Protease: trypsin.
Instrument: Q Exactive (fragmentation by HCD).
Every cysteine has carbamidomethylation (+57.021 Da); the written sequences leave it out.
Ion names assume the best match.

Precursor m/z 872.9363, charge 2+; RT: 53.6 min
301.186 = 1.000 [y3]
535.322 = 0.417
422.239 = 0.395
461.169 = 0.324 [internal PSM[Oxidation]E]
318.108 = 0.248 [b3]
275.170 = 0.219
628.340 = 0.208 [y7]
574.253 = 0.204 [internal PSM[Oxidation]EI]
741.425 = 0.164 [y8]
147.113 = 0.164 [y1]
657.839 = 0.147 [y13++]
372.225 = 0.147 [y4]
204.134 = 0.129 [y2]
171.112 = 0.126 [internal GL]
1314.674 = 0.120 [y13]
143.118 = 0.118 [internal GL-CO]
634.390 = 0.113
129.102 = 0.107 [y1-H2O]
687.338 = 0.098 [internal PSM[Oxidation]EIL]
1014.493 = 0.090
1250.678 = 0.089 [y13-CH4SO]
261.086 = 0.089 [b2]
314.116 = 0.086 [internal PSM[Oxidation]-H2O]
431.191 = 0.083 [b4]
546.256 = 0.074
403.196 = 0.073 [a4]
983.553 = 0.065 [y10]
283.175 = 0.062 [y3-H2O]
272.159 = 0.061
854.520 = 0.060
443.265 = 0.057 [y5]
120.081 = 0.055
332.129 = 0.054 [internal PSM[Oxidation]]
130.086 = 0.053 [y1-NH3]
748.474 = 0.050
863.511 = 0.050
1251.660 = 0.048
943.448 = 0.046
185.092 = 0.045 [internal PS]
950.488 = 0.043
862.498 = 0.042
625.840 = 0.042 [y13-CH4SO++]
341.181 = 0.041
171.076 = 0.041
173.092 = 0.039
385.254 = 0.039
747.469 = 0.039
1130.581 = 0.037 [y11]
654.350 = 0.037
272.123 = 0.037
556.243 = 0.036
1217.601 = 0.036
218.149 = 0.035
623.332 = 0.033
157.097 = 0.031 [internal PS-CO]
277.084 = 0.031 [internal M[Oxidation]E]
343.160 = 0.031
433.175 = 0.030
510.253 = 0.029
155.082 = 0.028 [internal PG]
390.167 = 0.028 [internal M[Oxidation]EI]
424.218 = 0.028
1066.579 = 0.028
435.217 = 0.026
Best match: YN[Ammonia-loss]GLPSM[Oxidation]EILGQAAPGK
Confidence: likely
Observed mass: 1743.858 Da